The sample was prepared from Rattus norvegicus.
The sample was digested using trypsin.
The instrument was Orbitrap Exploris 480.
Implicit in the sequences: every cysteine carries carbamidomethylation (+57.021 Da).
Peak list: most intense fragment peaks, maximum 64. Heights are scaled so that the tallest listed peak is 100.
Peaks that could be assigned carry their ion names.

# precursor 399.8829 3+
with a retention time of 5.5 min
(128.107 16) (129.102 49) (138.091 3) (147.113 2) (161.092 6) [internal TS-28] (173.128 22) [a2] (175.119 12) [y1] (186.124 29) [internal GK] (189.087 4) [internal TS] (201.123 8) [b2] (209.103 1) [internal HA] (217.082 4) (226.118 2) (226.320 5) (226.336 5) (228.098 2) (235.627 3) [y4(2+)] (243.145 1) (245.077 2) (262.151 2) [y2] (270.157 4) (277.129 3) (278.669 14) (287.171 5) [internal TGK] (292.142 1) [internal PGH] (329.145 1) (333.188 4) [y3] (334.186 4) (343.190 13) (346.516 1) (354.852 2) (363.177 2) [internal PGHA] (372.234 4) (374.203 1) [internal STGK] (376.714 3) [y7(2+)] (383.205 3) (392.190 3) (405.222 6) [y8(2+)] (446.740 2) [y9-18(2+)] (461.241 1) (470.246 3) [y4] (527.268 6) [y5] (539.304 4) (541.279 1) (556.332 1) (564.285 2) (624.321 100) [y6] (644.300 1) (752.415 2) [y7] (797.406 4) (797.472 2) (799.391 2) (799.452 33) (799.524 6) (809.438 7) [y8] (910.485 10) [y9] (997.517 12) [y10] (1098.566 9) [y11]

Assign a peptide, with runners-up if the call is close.
VTSTGKPGHASR (confidence 99%)

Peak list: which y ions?
y1, y2, y3, y4, y5, y6, y7, y8, y9, y10 and y11.

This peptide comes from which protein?
Aminoacylase-1A (Acy1a, Q6AYS7), residues 198 to 209; number of other genes with the same peptide: 2.